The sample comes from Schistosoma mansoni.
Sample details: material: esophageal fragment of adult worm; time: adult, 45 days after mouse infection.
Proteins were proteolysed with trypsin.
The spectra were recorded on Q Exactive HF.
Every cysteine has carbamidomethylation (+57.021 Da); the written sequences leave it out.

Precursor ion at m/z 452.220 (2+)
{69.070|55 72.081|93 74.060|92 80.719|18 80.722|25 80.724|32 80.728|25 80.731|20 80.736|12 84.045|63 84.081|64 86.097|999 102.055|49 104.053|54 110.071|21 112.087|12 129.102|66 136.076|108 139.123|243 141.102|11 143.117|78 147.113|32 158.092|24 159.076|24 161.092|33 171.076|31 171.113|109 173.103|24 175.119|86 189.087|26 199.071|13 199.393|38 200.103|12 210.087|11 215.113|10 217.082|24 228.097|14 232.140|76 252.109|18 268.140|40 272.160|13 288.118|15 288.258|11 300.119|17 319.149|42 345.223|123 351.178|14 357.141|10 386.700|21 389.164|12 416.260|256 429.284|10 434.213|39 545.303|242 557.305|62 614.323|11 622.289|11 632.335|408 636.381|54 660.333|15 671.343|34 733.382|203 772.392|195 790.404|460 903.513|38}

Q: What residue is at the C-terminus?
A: Arginine, i.e. R.

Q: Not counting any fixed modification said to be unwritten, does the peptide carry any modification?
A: The answer is no.

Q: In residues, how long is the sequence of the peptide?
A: It has 8 residues.

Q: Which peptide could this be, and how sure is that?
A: MTNPDLGR
Confidence: 0.99

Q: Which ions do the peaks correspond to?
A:
74.060,imm T
86.097,imm L/I
104.053,imm M
112.087,imm R-NH3
158.092,y1-NH3
175.119,y1
215.113,y2-NH3
232.140,y2
345.223,y3
386.700,y7 2+
557.305,y5
671.343,y6
772.392,y7
Probably mixed in: IGTSEAIGR/2 at m/z 452.25, with b2 171.113, b3 272.160, y4 416.260, y5 545.303, y6 632.335, y7 733.382, y8 790.404